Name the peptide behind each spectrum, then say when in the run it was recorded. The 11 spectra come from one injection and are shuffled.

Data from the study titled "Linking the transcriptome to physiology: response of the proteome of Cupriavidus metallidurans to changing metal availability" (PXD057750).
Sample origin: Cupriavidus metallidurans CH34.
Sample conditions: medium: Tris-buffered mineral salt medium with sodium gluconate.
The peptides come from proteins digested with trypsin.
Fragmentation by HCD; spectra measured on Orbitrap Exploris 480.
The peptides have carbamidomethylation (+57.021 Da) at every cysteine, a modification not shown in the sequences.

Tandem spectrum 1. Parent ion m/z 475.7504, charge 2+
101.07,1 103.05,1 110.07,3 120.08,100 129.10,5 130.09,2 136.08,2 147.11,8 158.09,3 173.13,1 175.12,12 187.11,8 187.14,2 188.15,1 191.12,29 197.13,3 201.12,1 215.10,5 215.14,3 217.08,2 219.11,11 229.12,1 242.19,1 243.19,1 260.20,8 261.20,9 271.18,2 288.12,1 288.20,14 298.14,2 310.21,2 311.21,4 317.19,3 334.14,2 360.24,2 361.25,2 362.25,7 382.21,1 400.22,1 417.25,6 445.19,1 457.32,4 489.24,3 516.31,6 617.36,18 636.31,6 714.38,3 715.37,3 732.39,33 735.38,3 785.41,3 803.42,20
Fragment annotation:
175.12	y1
288.20	y2
417.25	y3
516.31	y4
617.36	y5
732.39	y6
803.42	y7
219.11	b2
334.14	b3
158.09	y1-NH3
271.18	y2-NH3
400.22	y3-NH3
714.38	y6-H2O
785.41	y7-H2O
191.12	a2
173.13	internal TV-CO
201.12	internal TV
217.08	internal DT
229.12	internal VE
288.12	internal ADT
445.19	internal DTVE
120.08	imm. F
Putative IDs:
  FADTVEIR: 0.99
RT (min): 49.4

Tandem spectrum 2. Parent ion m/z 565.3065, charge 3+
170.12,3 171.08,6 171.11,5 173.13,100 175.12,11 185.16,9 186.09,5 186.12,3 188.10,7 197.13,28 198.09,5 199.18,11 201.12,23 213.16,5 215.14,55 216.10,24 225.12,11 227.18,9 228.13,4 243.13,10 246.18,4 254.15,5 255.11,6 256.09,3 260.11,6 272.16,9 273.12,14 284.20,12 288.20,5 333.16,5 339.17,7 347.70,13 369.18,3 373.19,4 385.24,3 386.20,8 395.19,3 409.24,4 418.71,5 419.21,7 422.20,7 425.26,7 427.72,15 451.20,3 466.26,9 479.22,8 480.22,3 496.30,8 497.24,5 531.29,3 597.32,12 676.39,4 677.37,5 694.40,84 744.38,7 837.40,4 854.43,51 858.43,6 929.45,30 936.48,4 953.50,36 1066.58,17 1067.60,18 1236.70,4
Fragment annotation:
175.12	y1
288.20	y2
425.26	y3
496.30	y4
694.40	y6
347.70	y6(2+)
854.43	y7
427.72	y7(2+)
953.50	y8
1066.58	y9
243.13	b2
676.39	y6-H2O
677.37	y6-NH3
837.40	y7-NH3
418.71	y7-H2O(2+)
419.21	y7-NH3(2+)
936.48	y8-NH3
225.12	b2-H2O
339.17	b3-H2O
497.24	b5-H2O
215.14	a2
171.11	internal GI
185.16	internal IV-CO
188.10	internal NT-CO
198.09	internal NT-H2O
199.18	internal II-CO
213.16	internal IV
216.10	internal NT
227.18	internal II
228.13	internal IN
255.11	internal NTG-H2O
260.11	internal VC
273.12	internal NTG
284.20	internal GII
373.19	internal IVC
385.24	internal TGII
1067.60	y9 iso1
Putative IDs:
  EINTGIIVCPTAHLR: 0.99
Looks chimeric with: TVANFMGYVK (2+), giving b2 201.12, y2 246.18, b3 272.16, b4 386.20, y3 409.24, y4 466.26, y6 744.38, y8 929.45
RT (min): 79.4

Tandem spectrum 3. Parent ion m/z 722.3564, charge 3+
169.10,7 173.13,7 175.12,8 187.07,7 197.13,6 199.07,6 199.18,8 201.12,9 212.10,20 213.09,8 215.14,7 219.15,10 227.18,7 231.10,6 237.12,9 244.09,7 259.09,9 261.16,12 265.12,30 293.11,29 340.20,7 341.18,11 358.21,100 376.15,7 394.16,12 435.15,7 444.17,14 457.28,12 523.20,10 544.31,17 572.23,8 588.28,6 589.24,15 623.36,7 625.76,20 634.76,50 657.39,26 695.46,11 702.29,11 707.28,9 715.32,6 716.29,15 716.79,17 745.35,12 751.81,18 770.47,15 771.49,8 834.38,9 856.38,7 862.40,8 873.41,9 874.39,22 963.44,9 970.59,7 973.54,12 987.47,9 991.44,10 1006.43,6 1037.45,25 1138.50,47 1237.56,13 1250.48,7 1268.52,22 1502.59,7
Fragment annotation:
261.16	y2
358.21	y3
457.28	y4
544.31	y5
657.39	y6
770.47	y7
970.59	y9
293.11	b2
394.16	b3
523.20	b4
707.28	b6
340.20	y3-H2O
341.18	y3-NH3
376.15	b3-H2O
265.12	a2
444.17	internal PSGSD
572.23	internal PSGSDQ
Putative IDs:
  YETEPSGSDQTSLILSVPNK: 0.99
RT (min): 84.0

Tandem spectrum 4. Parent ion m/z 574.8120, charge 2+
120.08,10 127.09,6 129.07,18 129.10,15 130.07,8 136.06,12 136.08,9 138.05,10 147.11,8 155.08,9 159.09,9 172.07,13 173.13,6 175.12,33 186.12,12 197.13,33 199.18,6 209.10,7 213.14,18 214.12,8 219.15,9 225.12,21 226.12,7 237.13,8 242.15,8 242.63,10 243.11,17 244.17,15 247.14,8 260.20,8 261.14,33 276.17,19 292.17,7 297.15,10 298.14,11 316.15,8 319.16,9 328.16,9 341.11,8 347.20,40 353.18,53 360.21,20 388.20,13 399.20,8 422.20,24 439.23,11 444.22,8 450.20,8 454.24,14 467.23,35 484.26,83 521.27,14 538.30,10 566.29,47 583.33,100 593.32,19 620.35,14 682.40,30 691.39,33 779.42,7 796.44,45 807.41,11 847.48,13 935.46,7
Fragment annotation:
175.12	y1
276.17	y2
347.20	y3
484.26	y4
583.33	y5
292.17	y5(2+)
682.40	y6
796.44	y7
225.12	b2
353.18	b3
467.23	b4
566.29	b5
779.42	y7-NH3
454.24	y8-NH3(2+)
450.20	b4-NH3
197.13	a2
439.23	a4
186.12	internal NV-CO
209.10	internal HA
214.12	internal NV
237.13	internal VH
242.15	internal LQ
243.11	internal QN
Putative IDs:
  [-17.0265]-QLQNVVHATR: 0.99
RT (min): 55.2

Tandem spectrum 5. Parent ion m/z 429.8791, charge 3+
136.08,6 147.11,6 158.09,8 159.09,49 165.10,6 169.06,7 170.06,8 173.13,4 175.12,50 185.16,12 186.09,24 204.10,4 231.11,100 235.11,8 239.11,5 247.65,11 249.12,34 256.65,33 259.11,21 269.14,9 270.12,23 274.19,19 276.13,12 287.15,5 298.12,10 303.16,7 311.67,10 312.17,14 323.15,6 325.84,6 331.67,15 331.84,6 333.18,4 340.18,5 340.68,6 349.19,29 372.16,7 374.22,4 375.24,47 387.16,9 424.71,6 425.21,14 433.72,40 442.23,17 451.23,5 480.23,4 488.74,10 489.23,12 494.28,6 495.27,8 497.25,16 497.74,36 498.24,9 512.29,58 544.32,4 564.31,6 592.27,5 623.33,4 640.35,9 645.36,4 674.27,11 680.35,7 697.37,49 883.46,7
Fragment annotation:
175.12	y1
274.19	y2
375.24	y3
512.29	y4
256.65	y4(2+)
640.35	y5
697.37	y6
349.19	y6(2+)
883.46	y7
442.23	y7(2+)
158.09	y1-NH3
494.28	y4-H2O
495.27	y4-NH3
247.65	y4-H2O(2+)
311.67	y5-H2O(2+)
312.17	y5-NH3(2+)
680.35	y6-NH3
340.18	y6-H2O(2+)
340.68	y6-NH3(2+)
433.72	y7-NH3(2+)
497.25	y8-H2O(2+)
497.74	y8-NH3(2+)
259.11	b2-H2O
387.16	b3-H2O
249.12	a2
239.11	internal HT
276.13	internal FQ
372.16	internal QWG
159.09	imm. W
Putative IDs:
  EFQWGQHTVR: 0.99
RT (min): 44.5

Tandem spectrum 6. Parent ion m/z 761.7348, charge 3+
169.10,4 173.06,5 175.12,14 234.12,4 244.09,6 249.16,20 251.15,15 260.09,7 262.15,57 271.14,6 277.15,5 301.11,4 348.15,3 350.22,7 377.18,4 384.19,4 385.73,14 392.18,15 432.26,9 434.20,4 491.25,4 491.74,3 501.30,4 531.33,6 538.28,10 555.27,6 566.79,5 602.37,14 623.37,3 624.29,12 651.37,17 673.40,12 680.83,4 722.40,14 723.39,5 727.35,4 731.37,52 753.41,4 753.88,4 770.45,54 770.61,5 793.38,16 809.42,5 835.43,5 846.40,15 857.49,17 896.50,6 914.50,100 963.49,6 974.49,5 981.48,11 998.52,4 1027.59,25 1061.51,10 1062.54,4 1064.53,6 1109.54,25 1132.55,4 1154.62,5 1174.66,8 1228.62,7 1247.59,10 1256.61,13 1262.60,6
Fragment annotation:
175.12	y1
432.26	y4
531.33	y5
602.37	y6
673.40	y7
770.45	y8
385.73	y8(2+)
857.49	y9
914.50	y10
1027.59	y11
1174.66	y12
251.15	b2
350.22	b3
538.28	b5
651.37	b6
722.40	b7
981.48	b10
491.25	b10(2+)
1109.54	b11
555.27	b11(2+)
1256.61	b12
896.50	y10-H2O
623.37	a6
1228.62	a12
169.10	internal PA
173.06	internal GD
244.09	internal DQ
260.09	internal SGD
301.11	internal GDQ
Putative IDs:
  LHVGMIASGDQFIGSPAAVSGLR: 0.99
Looks chimeric with: HTM[+15.9949]VLEYNNVTQLEEAFAR (3+), giving b6 727.35, y7 835.43, y8 963.49, y9 1064.53
RT (min): 109.5

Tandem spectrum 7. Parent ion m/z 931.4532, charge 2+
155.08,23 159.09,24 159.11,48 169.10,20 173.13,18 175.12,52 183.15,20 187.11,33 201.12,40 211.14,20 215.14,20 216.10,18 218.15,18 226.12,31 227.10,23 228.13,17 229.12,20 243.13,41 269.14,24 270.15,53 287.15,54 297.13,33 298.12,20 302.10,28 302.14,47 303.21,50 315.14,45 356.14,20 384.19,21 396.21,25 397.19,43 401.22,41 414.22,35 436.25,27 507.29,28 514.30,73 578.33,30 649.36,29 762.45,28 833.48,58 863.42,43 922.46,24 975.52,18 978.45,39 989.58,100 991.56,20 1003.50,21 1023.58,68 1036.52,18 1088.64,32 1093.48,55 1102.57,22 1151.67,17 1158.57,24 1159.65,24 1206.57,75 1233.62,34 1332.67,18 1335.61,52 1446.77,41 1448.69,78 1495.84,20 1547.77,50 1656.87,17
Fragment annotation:
175.12	y1
401.22	y3
514.30	y4
863.42	y7
978.45	y8
1093.48	y9
1206.57	y10
1335.61	y11
1448.69	y12
1547.77	y13
315.14	b2
414.22	b3
384.19	y3-NH3
297.13	b2-H2O
298.12	b2-NH3
396.21	b3-H2O
397.19	b3-NH3
287.15	a2
159.09	imm. W
Putative IDs:
  QWVLELDDFSDLPER: 0.99
RT (min): 136.9

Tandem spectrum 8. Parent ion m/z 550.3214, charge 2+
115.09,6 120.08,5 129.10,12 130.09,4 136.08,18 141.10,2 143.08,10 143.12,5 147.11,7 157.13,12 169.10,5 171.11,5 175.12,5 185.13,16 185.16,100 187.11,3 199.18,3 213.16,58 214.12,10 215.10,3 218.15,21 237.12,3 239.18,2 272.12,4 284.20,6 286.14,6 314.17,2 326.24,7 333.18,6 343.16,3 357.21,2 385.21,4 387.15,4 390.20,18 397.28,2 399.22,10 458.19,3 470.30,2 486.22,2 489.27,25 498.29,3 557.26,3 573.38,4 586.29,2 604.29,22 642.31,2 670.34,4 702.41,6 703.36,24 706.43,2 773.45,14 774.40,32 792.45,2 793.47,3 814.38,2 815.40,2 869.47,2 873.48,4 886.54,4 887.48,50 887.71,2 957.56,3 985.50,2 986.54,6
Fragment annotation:
147.11	y1
218.15	y2
333.18	y3
390.20	y4
489.27	y5
604.29	y6
703.36	y7
774.40	y8
887.48	y9
986.54	y10
213.16	b2
326.24	b3
397.28	b4
129.10	y1-H2O
130.09	y1-NH3
586.29	y6-H2O
869.47	y9-H2O
185.16	a2
143.12	internal AV-CO
171.11	internal AV
187.11	internal VD-CO
215.10	internal VD
272.12	internal DVG
284.20	internal VLA
286.14	internal AVD
314.17	internal VDV
343.16	internal VGDA
385.21	internal AVDV
387.15	internal DVGD
399.22	internal LAVD
Putative IDs:
  IVLAVDVGDAK: 0.99
RT (min): 74.3

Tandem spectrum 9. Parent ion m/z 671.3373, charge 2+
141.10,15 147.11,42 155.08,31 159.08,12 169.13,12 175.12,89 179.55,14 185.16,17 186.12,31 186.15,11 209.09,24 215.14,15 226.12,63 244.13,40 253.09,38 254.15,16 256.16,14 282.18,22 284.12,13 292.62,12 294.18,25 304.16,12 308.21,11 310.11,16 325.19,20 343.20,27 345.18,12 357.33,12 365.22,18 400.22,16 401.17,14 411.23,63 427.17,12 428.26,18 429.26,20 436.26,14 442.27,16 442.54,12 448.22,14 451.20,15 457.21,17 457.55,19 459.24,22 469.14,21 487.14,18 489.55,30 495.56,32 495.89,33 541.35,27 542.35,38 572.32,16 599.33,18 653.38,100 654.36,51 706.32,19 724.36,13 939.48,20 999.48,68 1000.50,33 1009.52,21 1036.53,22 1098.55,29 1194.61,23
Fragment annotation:
147.11	y1
294.18	y2
365.22	y3
436.26	y4
599.33	y5
999.48	y9
1098.55	y10
244.13	b2
343.20	b3
400.22	b4
226.12	b2-H2O
325.19	b3-H2O
401.17	internal VGED
Putative IDs:
  DKVGEDVYAAFK: 0.99
RT (min): 62.3

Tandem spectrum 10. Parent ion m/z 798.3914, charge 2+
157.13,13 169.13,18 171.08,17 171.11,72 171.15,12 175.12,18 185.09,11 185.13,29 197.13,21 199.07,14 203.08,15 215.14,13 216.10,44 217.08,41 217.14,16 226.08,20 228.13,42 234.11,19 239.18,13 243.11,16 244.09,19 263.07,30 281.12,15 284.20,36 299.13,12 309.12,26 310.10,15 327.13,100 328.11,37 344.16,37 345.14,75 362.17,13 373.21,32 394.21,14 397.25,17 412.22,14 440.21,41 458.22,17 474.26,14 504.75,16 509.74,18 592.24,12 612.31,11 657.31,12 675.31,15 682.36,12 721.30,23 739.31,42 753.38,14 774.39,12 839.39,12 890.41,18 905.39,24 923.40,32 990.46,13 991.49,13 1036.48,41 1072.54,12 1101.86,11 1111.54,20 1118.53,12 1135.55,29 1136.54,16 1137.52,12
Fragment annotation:
234.11	y2
362.17	y3
263.07	b2
592.24	b5
739.31	b6
923.40	b8
1036.48	b9
1135.55	b10
216.10	y2-H2O
217.08	y2-NH3
344.16	y3-H2O
345.14	y3-NH3
199.07	b2-CH4SO
675.31	b6-CH4SO
721.30	b6-H2O
905.39	b8-H2O
509.74	b9-H2O(2+)
1118.53	b10-NH3
397.25	internal PSIV
Putative IDs:
  DM[+15.9949]SNKFPSIVVQNT: 0.99
RT (min): 79.2

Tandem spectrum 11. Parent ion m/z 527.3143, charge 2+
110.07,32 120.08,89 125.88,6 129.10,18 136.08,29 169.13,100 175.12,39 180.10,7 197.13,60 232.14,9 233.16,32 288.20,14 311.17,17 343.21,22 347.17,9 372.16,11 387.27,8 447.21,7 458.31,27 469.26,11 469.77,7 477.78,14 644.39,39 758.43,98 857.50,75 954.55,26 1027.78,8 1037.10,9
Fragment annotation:
175.12	y1
288.20	y2
387.27	y3
458.31	y4
644.39	y5
758.43	y6
857.50	y7
954.55	y8
477.78	y8(2+)
197.13	b2
469.26	y8-NH3(2+)
169.13	a2
311.17	internal PVN
372.16	internal NWA
Putative IDs:
  VPVNWAVLR: 0.99
RT (min): 86.7